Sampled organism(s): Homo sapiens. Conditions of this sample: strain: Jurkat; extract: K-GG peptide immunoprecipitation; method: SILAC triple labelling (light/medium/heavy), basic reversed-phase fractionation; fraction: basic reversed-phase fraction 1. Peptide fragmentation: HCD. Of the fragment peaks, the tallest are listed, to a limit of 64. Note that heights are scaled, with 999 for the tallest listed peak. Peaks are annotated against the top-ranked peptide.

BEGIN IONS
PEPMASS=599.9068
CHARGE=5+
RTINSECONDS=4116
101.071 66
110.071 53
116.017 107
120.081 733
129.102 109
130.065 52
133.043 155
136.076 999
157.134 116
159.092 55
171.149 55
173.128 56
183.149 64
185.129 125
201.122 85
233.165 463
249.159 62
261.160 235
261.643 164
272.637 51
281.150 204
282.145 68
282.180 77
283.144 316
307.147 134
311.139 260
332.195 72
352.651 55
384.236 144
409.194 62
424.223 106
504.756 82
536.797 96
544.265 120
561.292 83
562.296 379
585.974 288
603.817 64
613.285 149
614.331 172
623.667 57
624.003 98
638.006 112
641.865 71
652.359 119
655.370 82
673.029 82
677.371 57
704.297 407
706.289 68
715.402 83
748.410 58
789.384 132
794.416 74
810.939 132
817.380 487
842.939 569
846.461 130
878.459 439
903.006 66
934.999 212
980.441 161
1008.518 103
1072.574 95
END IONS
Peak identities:
ion	m/z
y8^2	504.756
y14^2	794.416
y15^2 +P	842.939
y15^3	562.296
y16^2 +A	878.459
y16^3	585.974
y17^2 +I	934.999
y17^3	623.667
b3 +RVQ	384.236
b4 +C(cam)	544.265
b4^2	272.637
b5 +C(cam)	704.297
b5^2	352.651
b6 +L	817.380
b6^2	409.194
b7 +Y	980.441
y1-18	129.102
y15-64^2	810.939
y16-64^2	846.461
y17-64^2	903.006
b2-17^2	120.081
a6	789.384
internal IA-28	157.134
internal IA	185.129
internal FI-28	233.165
internal FI	261.160
internal IAP	282.180
internal YF-28	283.144
internal YF	311.139
internal FIA	332.195
internal LYF	424.223
immonium Q	101.071
immonium H	110.071
immonium C(cam)	133.043
immonium Y	136.076
y17^3 M+1	624.003
Peptide call: RVQC(cam)C(cam)LYFIAPSGHGLKPLDIEFM(ox)K
Chance of being right: 0.90
Modified residues: carbamidomethylation on C4, carbamidomethylation on C5 and oxidation on M24; Elemental formula: C135H211N35O36S3; Share of listed intensity explained: 76%; Bonds covered: 10 of 24; From protein: Septin-7 (SEPTIN7, Q16181)